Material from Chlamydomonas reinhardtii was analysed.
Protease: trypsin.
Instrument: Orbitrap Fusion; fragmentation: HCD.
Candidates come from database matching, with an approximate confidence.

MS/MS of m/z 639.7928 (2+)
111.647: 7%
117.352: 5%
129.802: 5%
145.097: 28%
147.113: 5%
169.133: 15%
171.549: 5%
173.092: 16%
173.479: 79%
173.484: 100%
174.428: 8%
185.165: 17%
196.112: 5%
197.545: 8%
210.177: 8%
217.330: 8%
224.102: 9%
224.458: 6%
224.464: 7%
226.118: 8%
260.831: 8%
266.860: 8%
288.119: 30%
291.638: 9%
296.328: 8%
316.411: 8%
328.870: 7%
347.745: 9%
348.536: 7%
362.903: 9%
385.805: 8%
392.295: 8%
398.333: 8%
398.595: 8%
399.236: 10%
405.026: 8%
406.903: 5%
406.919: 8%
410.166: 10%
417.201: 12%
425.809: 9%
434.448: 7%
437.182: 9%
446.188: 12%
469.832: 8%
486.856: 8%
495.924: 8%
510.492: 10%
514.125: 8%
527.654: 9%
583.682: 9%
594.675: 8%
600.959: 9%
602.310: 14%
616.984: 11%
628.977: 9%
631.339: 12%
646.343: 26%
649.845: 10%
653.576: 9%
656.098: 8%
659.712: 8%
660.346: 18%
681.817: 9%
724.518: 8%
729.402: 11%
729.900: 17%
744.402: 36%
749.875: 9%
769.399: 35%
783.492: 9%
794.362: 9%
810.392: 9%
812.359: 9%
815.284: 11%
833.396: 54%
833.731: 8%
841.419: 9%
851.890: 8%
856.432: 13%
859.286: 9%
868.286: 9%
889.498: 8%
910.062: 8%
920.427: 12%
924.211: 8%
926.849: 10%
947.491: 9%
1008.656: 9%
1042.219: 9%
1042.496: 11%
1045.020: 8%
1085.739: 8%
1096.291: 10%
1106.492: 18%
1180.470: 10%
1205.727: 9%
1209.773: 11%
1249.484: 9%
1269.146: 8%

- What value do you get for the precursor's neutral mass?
  The m/z less the proton mass (1.00728), all multiplied by 2, is 1277.571 Da.

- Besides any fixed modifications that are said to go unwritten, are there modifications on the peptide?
  Yes, specifically oxidation on M10.

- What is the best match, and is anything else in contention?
  TADASPWLDM(ox)R - 0.99

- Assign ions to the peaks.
  145.097 a2 | 173.092 b2 | 288.119 b3 | 417.201 y6^2 | 437.182 y3 | 446.188 b5 | 769.399 y6-CH4SO | 833.396 y6 | 856.432 y7-CH4SO | 920.427 y7 | 1042.496 y9-CH4SO | 1106.492 y9